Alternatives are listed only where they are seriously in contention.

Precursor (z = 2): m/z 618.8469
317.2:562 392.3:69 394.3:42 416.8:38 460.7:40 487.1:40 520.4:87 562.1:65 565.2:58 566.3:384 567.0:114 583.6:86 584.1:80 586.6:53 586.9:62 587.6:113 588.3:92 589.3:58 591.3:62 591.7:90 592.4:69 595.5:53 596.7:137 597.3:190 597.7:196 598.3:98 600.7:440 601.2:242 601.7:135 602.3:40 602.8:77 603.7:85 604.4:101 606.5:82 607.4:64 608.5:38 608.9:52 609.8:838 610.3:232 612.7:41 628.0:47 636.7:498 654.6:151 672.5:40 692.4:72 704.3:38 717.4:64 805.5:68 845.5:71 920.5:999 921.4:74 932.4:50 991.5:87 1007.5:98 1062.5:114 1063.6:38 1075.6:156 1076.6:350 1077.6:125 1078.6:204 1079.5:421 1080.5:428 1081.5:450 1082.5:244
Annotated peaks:
317.2  y3 +AAR
717.4  y7
845.5  y8 +Q
392.3  b1 +(+304.21)-S
520.4  b2 +Q
591.3  b3 +A
692.4  b4 +T
805.5  b5 +L
920.5  b6 +D
991.5  b7 +A
1062.5  b8 +A
609.8  prec-H2O++
921.4  b6 isotope
1063.6  b8 isotope
Proposed peptide: (+304.21)-SQATLDAAR, 99%
Modifications: a TMTpro tag on the N-terminus
Monoisotopic mass: 1235.6795 Da
Bonds covered: 8 of 8
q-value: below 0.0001

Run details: Material from Streptomyces formicae was analysed. Recorded for this sample: material: whole-cell biomass; medium: SFM agar; time: 5 days growth. Peptides were generated by digestion with trypsin. Run on Orbitrap Eclipse, fragmented with CID. Expect fragment mass errors of up to 0.5 m/z.